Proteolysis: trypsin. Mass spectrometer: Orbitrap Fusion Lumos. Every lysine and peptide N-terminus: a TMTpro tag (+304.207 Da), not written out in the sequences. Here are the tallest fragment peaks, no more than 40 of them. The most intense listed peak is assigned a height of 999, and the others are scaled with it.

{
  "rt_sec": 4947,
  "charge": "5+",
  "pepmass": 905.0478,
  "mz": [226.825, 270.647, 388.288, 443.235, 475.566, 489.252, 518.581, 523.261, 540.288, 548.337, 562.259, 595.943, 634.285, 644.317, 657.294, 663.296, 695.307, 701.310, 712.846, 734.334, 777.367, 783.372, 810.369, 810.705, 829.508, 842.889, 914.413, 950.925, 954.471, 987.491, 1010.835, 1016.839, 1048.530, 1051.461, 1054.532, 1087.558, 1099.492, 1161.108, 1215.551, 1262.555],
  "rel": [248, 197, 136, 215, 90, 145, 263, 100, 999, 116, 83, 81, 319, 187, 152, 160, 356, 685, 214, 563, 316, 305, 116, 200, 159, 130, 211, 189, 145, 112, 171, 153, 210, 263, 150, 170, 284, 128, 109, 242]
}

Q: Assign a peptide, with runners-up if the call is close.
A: TREGNDFYHEMTDSNVIDKVSLVYGQMNEPPGNR, 99%

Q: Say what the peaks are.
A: 443.235 -> y4; 540.288 -> y5; 270.647 -> y5^2+; 783.372 -> y7; 914.413 -> y8; 1099.492 -> y10; 1262.555 -> y11; 1161.108 -> y18^2+; 489.252 -> b6^2+; 644.317 -> b8^2+; 712.846 -> b9^2+; 475.566 -> b9^3+; 777.367 -> b10^2+; 518.581 -> b10^3+; 842.889 -> b11^2+; 562.259 -> b11^3+; 595.943 -> b12^3+; 950.925 -> b13^2+; 634.285 -> b13^3+; 663.296 -> b14^3+; 1051.461 -> b15^2+; 701.310 -> b15^3+; 734.334 -> b16^3+; 810.369 -> b18^3+; 954.471 -> b19^3+; 987.491 -> b20^3+; 523.261 -> y5-17; 548.337 -> int(DK); 810.705 -> b18^3+ iso1